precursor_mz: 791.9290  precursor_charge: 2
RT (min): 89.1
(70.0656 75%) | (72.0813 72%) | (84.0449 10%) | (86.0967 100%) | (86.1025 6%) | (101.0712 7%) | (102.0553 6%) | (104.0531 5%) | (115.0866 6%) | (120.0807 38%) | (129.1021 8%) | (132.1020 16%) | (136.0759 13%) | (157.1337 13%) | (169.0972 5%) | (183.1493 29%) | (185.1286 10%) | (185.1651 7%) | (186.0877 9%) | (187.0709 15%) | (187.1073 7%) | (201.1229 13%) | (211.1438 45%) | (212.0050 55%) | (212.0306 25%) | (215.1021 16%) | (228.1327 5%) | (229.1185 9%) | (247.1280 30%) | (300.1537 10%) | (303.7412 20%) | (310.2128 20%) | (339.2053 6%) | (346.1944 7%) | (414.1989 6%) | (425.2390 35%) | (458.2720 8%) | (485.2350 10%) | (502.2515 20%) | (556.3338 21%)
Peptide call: DALNAGPLAGFPLVDL - 0.99
PTMs: none; Molecular formula: C73H115N17O22; Monoisotopic mass: 1581.8403 Da; Intensity explained: 73%; Backbone bonds with an ion: 8 of 15; From protein: Elongation factor G (fusA, A0A3F3HA15); Residues: 556-571; Species: Fructobacillus tropaeoli; Termini: one end was not made by the enzyme
Peak identities:
imm P 70.0656
imm V 72.0813
imm L/I 86.0967
imm F 120.0807
y1 132.1020
internal AL-28 157.1337
internal PL-28 183.1493
internal AL 185.1286
internal NA 186.0877
b2 187.0709
internal VD-28 187.1073
internal PL 211.1438
internal VD 215.1021
internal LN 228.1327
y2-18 229.1185
y2 247.1280
b3 300.1537
internal PLV 310.2128
y3 346.1944
b4 414.1989
internal PLVD 425.2390
b5 485.2350
y5 556.3338

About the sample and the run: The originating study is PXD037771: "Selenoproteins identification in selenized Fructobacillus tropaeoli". Species sampled: Fructobacillus tropaeoli. Experimental condition: strain: CRL 2034; material: cell-free extract; medium: MRSf; time: 24 h growth; extract: size-exclusion chromatography selenium peak fraction, trypsin digest. Digestion of the proteins employed trypsin. Acquired on Q Exactive HF with HCD.